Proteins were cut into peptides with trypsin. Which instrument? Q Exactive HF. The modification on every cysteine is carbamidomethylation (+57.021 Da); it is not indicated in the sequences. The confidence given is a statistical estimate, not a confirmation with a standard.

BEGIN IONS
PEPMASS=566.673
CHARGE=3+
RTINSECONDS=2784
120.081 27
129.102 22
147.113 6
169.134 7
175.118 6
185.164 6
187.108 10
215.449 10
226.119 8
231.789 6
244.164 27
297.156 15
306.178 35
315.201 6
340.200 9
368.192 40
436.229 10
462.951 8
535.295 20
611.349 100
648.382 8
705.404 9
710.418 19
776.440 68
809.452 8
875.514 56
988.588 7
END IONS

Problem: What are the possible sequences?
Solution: NAHLVIGAVLVPGAAAPK
Confidence in the match: almost certain

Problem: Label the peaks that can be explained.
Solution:
611.349	y7
776.440	b8
875.514	b9
368.192	internal PGAAA
306.178	y7^2
244.164	y2
129.102	y1-H2O
535.295	b5
710.418	y8
297.156	internal PGAA
436.229	b4
705.404	b7
648.382	b6
226.119	internal PGA
988.588	b10
315.201	y3
147.113	y1

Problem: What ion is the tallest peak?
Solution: That's y7 at m/z 611.349, in other words the last 7 residues (PGAAAPK), charge 1+.

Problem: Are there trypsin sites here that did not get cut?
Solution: There are none.